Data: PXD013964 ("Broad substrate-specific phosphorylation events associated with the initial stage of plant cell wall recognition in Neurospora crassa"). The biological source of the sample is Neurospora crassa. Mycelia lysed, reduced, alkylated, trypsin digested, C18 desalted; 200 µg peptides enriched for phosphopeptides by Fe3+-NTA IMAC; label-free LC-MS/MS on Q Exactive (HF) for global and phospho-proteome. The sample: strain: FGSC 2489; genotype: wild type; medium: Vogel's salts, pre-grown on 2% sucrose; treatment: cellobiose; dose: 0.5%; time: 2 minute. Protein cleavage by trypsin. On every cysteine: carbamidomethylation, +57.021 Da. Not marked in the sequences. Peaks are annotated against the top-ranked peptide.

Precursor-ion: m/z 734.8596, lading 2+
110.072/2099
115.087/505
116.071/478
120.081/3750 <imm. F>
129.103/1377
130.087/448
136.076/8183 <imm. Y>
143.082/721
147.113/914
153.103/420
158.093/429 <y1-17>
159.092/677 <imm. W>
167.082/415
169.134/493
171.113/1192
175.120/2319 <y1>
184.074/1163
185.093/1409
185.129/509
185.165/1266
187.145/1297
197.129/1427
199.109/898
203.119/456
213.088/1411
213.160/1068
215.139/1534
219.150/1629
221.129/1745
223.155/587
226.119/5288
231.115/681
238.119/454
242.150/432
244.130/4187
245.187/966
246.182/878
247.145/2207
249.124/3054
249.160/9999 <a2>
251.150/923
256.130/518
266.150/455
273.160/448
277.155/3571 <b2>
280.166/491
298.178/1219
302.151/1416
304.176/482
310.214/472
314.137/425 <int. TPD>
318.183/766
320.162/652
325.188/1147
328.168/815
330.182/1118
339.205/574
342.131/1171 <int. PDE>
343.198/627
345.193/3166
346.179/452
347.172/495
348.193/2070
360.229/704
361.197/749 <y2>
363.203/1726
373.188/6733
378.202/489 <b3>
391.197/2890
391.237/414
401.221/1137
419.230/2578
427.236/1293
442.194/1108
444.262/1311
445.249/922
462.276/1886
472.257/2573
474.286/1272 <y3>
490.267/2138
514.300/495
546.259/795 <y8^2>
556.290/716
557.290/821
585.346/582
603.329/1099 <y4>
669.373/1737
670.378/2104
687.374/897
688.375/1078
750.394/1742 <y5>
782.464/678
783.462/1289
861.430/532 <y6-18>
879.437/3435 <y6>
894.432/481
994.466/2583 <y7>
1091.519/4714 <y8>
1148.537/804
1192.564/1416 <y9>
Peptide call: YITPDEFELWR (secure)
Modifications: none; Formula: C70H97N15O20; Calculated mass: 1467.7034 Da; Intensity explained: 33%; Bond coverage: 9 of 10; Source protein: Lipoyl synthase, mitochondrial (NCU00565, Q7SF84); Residues: 360-370; Taxon: Neurospora crassa; Precursor neutral mass: 1467.705 Da; Order not shown by the fragments: Y1-I2